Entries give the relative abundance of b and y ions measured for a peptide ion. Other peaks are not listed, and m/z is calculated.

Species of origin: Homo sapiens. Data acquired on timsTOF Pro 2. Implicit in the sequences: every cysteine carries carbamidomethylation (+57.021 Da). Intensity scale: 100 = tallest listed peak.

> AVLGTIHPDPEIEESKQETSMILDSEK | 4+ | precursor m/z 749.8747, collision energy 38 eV
341.218 63 b4
363.187 62 y3
442.266 30 b5
478.214 52 y4
591.298 47 y5
692.409 22 b7
704.383 9 y6
835.423 58 y7
922.455 100 y8
1023.503 29 y9
1047.001 49 y18++
1153.041 66 y20++
1221.571 49 y21++
1280.604 28 y11

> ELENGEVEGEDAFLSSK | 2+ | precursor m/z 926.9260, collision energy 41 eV
321.177 49 y3
372.177 42 b3
434.261 47 y4
486.219 77 b4
543.241 32 b5
652.366 31 y6
672.284 100 b6
767.393 34 y7
771.352 51 b7
900.395 40 b8
953.457 72 y9
1082.500 29 y10
1181.568 21 y11
1201.485 23 b11
1367.633 41 y13
1481.675 42 y14

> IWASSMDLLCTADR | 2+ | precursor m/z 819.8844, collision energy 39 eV
290.146 36 y2
300.171 76 b2
361.183 47 y3
371.208 69 b3
458.240 100 b4
462.231 65 y4
545.272 77 b5
622.261 67 y5
676.312 21 b6
735.345 70 y6
791.339 71 b7
848.429 51 y7
904.423 48 b8
963.456 37 y8
1094.497 40 y9
1177.538 70 b10
1181.529 13 y10
1268.561 58 y11
1339.598 38 y12

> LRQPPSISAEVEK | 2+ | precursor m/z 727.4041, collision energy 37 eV
375.224 100 y3
398.251 42 b3
504.266 45 y4
775.420 100 y7
792.473 56 b7
1079.584 48 b10

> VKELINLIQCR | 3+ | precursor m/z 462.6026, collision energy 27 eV
335.150 60 y2
463.208 100 y3
470.297 76 b4
576.292 30 y4
643.866 84 y10++
689.376 88 y5
697.424 65 b6
810.508 65 b7

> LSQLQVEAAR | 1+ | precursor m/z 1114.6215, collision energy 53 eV
329.182 68 b3
545.304 100 y5
570.325 57 b5
786.447 80 y7
798.436 82 b7

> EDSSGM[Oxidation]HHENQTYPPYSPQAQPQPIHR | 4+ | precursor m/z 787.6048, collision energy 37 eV
332.109 51 b3
374.217 51 y6++
425.262 44 y3
522.315 41 y4
570.704 38 b10++
586.320 52 y10++
629.836 45 y11++
650.373 18 y5
685.257 49 b12++
711.368 10 y12++
747.426 100 y6
766.789 43 b13++
808.421 32 y14++
815.315 41 b14++
875.485 20 y7
940.476 32 y16++
945.373 29 b16++
946.522 26 y8
988.889 19 b17++
1074.580 27 y9
1200.993 29 b21++

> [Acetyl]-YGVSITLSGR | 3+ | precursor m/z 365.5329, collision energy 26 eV
432.257 53 y4
449.203 71 b4
533.304 100 y5
562.287 64 b5
646.388 38 y6
733.420 27 y7

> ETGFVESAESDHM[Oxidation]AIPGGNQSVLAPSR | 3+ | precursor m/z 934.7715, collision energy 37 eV
359.204 35 y3
430.241 19 y4
435.187 28 b4
534.256 37 b5
543.325 36 y5
591.815 100 y12++
648.357 35 y13++
729.425 22 y7
750.330 21 b7
810.846 23 b15++
859.372 30 b16++
1152.469 20 b11
1182.623 33 y12
1271.082 27 b25++
1507.601 11 b14

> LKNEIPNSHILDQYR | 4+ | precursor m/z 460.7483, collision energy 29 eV
243.140 59 b4++
338.182 33 y2
348.208 30 b6++
356.229 31 b3
404.222 42 y6++
466.241 39 y3
472.751 35 y7++
485.272 24 b4
516.267 59 y8++
517.275 45 b9++
573.289 47 y9++
581.268 84 y4
598.356 21 b5
621.815 37 y10++
694.352 100 y5
799.900 30 y13++
807.436 63 y6
809.452 29 b7
944.495 19 y7
1031.527 24 y8
1033.542 31 b9
1145.570 14 y9